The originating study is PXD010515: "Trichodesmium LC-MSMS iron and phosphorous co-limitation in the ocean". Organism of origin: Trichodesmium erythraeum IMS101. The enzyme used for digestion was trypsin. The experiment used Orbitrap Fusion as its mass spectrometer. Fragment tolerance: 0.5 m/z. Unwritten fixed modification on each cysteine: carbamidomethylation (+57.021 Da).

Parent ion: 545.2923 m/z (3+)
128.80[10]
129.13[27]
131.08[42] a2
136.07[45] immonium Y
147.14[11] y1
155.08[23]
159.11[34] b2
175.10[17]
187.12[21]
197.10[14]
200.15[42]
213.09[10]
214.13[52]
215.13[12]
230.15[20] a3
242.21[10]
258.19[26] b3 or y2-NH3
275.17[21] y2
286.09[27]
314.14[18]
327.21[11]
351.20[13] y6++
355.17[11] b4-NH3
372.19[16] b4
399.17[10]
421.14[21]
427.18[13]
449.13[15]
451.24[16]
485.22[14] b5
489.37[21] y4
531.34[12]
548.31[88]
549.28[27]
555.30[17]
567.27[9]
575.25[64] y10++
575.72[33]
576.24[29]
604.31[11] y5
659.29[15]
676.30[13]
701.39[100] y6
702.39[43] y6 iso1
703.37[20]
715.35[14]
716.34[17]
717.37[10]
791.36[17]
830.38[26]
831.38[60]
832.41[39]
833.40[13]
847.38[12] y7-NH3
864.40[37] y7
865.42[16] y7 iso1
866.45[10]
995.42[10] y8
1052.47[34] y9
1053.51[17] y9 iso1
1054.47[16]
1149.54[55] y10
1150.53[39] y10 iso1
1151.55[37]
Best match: SAVNIPGMYPDTLKK
Match confidence: confident, 99%
Calculated monoisotopic mass: 1632.8545 Da; Intensity explained: 44%; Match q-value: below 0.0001; Protein: D-3-phosphoglycerate dehydrogenase (Tery_4196, Q10X24); Location: 310-324; Protein's organism: Trichodesmium erythraeum; Measured neutral mass: 1632.855 Da; Order not shown by the fragments: S1-A2, V3-N4, T12-L13